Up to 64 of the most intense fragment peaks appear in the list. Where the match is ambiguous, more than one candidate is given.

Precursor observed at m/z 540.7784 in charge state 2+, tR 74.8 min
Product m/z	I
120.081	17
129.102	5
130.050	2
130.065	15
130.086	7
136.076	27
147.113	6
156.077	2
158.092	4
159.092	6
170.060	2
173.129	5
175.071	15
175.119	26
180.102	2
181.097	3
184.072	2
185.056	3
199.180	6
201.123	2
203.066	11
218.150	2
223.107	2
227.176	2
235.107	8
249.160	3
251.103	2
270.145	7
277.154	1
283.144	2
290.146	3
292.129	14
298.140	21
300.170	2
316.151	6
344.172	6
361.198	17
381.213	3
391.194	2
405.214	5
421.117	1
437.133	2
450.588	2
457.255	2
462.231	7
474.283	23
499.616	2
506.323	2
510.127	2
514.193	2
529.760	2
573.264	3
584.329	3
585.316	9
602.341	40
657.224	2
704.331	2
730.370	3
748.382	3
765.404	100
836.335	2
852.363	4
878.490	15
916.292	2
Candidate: DSIYQLWR - confident
Modifications: none
Chemical formula: C50H73N13O14
Error: +2.1 ppm
Explained intensity: 73%
Assignments: 175.119: y1, 361.198: y2, 474.283: y3, 602.341: y4, 765.404: y5, 878.490: y6, 203.066: b2, 316.151: b3, 158.092: y1-NH3, 344.172: y2-NH3, 457.255: y3-NH3, 584.329: y4-H2O, 585.316: y4-NH3, 748.382: y5-NH3, 185.056: b2-H2O, 298.140: b3-H2O, 175.071: a2, 173.129: int(SI-CO), 201.123: int(SI), 249.160: int(IY-CO), 277.154: int(IY), 292.129: int(YQ), 300.170: int(LW), 405.214: int(IYQ), 136.076: immonium Y, 159.092: immonium W

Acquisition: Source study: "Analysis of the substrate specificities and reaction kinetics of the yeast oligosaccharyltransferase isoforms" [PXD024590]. Sample species: Saccharomyces cerevisiae. The sample: strain: BY4742 derivative; material: purified oligosaccharyltransferase complex; genotype: OST3 complex only (ost6 deletion, OST3 overexpression, OST4-1D4 tag); extract: tryptic peptides, EndoH deglycosylated. Proteins were cut into peptides with trypsin. Spectra were recorded on Q Exactive using HCD fragmentation.